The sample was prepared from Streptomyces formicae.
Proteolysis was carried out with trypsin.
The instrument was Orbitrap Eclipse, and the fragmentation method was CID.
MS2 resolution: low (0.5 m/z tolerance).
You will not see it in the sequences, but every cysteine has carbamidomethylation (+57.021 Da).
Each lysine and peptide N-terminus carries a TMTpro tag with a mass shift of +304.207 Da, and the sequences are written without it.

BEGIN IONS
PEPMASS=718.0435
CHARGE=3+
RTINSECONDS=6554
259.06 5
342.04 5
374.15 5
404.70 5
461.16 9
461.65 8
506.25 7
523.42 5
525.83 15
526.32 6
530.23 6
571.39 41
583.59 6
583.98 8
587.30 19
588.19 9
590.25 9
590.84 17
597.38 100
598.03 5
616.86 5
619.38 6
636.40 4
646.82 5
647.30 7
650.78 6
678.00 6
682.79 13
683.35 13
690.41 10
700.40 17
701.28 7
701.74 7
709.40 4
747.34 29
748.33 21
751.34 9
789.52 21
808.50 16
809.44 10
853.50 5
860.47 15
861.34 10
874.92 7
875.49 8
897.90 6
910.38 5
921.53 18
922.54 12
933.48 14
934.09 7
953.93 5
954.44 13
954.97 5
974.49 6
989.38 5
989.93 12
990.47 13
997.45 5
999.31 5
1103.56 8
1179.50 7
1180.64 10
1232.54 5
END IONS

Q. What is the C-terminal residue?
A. Arginine [R].

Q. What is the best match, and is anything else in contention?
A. FALDGIEELLCGFHAR
Probability correct: 99%

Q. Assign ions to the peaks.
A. 530.23 is y4; 587.30 is y5; 747.34 is y6; 374.15 is y6^2+; 860.47 is y7; 523.42 is b2; 636.40 is b3; 751.34 is b4; 808.50 is b5; 921.53 is b6; 525.83 is b7^2+; 1179.50 is b8; 590.25 is b8^2+; 646.82 is b9^2+; 954.44 is b14^2+; 989.93 is b15^2+; 588.19 is y5 isotope; 809.44 is b5 isotope; 861.34 is y7 isotope; 922.54 is b6 isotope

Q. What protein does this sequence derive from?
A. Mycothiol-dependent maleylpyruvate isomerase metal-binding domain-containing protein (KY5_0860, A0A291Q2Y7), residues 148 to 163.

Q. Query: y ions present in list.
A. y4, y5, y6 and y7.

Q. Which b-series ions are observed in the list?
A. b2, b3, b4, b5, b6, b7, b8, b9, b14 and b15.